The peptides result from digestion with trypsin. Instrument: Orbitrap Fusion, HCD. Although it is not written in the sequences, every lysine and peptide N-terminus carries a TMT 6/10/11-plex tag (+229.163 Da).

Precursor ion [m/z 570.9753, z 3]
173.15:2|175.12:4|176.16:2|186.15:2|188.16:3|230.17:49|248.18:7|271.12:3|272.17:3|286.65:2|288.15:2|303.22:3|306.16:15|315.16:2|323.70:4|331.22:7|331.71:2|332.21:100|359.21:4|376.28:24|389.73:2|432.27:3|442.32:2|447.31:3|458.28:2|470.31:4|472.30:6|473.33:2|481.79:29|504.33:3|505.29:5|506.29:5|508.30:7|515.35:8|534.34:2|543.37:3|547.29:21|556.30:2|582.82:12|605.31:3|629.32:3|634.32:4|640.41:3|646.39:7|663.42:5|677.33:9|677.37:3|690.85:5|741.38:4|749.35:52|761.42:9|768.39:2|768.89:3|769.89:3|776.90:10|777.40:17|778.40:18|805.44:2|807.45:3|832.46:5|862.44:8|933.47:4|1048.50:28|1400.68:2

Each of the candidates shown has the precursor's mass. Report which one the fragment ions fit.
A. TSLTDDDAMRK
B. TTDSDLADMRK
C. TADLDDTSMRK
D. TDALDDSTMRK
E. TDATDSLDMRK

B = TTDSDLADMRK. Matched b and y ions: 7 for A, 15 for B, 6 for C, 6 for D and 9 for E.

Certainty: 0.99
Interpreted peaks: 376.28: y1, 663.42: y3, 332.21: y3 2+, 389.73: y4 2+, 481.79: y6 2+, 582.82: y8 2+, 690.85: y10 2+, 331.22: b1, 432.27: b2, 547.29: b3, 634.32: b4, 749.35: b5, 862.44: b6, 933.47: b7, 1048.50: b8, 515.35: y2-NH3, 646.39: y3-NH3, 323.70: y3-NH3 2+, 761.42: y4-NH3, 832.46: y5-NH3, 303.22: a1, 288.15: MR internal, 230.17: cleaved tag